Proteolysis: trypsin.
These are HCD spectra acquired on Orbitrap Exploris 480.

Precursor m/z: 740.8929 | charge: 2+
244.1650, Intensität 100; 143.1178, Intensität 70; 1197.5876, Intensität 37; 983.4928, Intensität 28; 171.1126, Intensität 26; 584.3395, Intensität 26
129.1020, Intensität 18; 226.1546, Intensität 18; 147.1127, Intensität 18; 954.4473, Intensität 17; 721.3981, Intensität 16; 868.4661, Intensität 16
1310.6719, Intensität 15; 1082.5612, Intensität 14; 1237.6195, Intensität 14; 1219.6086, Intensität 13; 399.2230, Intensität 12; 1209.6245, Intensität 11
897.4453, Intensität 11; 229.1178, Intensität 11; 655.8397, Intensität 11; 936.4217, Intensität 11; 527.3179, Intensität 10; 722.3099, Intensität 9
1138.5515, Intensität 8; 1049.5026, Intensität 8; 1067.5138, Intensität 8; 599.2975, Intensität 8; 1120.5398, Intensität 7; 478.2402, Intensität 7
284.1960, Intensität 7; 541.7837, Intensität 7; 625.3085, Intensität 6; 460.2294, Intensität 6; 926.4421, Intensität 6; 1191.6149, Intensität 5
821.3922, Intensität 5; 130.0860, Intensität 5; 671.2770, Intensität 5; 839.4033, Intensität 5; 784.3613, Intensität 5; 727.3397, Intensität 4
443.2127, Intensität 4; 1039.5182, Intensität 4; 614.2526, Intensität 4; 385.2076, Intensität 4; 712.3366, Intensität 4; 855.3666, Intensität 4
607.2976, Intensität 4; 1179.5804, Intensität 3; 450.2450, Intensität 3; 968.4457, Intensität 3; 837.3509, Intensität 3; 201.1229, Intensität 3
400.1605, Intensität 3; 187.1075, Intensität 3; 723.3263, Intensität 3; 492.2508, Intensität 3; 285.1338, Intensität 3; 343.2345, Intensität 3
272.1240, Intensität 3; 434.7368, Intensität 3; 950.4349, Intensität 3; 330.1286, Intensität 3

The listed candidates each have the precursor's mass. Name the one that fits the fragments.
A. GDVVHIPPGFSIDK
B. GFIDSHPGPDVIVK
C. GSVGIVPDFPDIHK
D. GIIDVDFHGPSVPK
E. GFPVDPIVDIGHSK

Option: D; peptide: GIIDVDFHGPSVPK. Matching b and y ions: 2 for A, 1 for B, 1 for C, 22 for D and 1 for E.

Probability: 99%
Ion assignments: 129.10 is y1-H2O, 130.09 is y1-NH3, 143.12 is a2, 147.11 is y1, 171.11 is b2, 187.11 is int SV, 201.12 is int ID-CO, 226.15 is y2-H2O, 229.12 is int ID, 244.17 is y2, 284.20 is b3, 285.13 is int FH, 330.13 is int DVD, 343.23 is y3, 399.22 is b4, 400.16 is int DFH, 434.74 is y8^2, 443.21 is int IDVD, 492.25 is y9^2, 527.32 is y5, 541.78 is y10^2, 584.34 is y6, 599.30 is y11^2, 655.84 is y12^2, 721.40 is y7, 868.47 is y8, 897.45 is b8, 983.49 is y9, 1082.56 is y10, 1120.54 is b11-H2O, 1138.55 is b11, 1179.58 is y11-H2O, 1197.59 is y11, 1209.62 is a12, 1219.61 is b12-H2O, 1237.62 is b12, 1310.67 is y12